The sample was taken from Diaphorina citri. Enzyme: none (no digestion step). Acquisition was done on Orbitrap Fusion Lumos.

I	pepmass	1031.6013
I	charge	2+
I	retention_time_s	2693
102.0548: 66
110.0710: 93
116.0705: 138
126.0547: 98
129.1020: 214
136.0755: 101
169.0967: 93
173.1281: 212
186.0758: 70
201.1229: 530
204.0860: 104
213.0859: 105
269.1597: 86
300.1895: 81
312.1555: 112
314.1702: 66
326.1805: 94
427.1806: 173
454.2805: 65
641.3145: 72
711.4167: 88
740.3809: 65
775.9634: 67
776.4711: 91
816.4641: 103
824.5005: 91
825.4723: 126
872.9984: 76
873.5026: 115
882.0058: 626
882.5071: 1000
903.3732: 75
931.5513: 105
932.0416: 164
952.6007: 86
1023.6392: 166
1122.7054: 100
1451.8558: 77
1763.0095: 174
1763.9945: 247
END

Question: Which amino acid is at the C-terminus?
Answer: Leucine or isoleucine, symbol L/I.

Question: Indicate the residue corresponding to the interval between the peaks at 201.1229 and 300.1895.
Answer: With a residue mass of 99.0684, valine (V) matches the gap of 99.0666.

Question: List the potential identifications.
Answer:
1. SIVPDVDTLVAKLKEKGHI, near certain

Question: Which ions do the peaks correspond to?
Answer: y2 269.16; y3 326.18; y4 454.28; y6 711.42; y7 824.50; y8 952.60; y9 1023.64; y10 1122.71; y13 1451.86; y14²⁺ 775.96; y16 1763.01; y16²⁺ 882.01; y17²⁺ 931.55; b2 201.12; b3 300.19; y16-H2O²⁺ 873.00; y16-NH3²⁺ 873.50; a2 173.13; PD internal 213.09; VPD internal 312.16; PDVD internal 427.18; PDVDTL internal 641.31; immonium E 102.05; immonium H 110.07; y14²⁺ iso1 776.47; y16²⁺ iso1 882.51

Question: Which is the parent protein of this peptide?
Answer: Electron transfer flavoprotein subunit beta (LOC103518880, A0A1S4EMQ4), residues 85 to 103.

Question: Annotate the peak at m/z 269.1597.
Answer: The ion at m/z 269.1597 is y2, corresponding to the last 2 residues (HI), charge 1+.